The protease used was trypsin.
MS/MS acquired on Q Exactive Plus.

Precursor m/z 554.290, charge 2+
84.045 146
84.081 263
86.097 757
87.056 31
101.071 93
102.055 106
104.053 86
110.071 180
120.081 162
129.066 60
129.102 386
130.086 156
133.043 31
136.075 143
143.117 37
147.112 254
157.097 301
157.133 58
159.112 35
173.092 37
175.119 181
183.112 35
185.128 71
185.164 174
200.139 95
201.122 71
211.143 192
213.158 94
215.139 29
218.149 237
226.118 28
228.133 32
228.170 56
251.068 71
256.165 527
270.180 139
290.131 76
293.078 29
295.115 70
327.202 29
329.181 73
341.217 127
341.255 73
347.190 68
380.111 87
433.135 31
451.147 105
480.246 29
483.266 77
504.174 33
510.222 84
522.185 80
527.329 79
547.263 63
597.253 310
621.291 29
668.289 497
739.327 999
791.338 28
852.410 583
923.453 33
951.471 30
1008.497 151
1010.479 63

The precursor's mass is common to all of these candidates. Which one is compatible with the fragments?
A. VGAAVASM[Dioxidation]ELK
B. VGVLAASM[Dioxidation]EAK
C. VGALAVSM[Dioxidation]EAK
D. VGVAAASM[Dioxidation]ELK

B fits best. Counting the matched b and y ions gives 5 for A, 12 for B, 10 for C and 7 for D.

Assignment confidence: highly likely, 90%
Peak identities: 84.045 = E-H2O immonium; 84.081 = K-NH3 immonium; 86.097 = L/I immonium; 102.055 = E immonium; 104.053 = M immonium; 129.102 = a2; 130.086 = y1-NH3; 147.112 = y1; 157.097 = b2; 157.133 = LA-CO internal; 185.128 = LA internal; 185.164 = VL-CO internal; 200.139 = y2-H2O; 201.122 = y2-NH3; 213.158 = VL internal; 218.149 = y2; 228.170 = a3; 251.068 = SM[Dioxidation] internal; 256.165 = b3; 270.180 = GVL internal; 293.078 = M[Dioxidation]E internal; 329.181 = y3-H2O; 341.217 = GVLA internal; 347.190 = y3; 380.111 = SM[Dioxidation]E internal; 451.147 = ASM[Dioxidation]E internal; 510.222 = y4; 597.253 = y5; 668.289 = y6; 739.327 = y7; 852.410 = y8; 951.471 = y9; 1008.497 = y10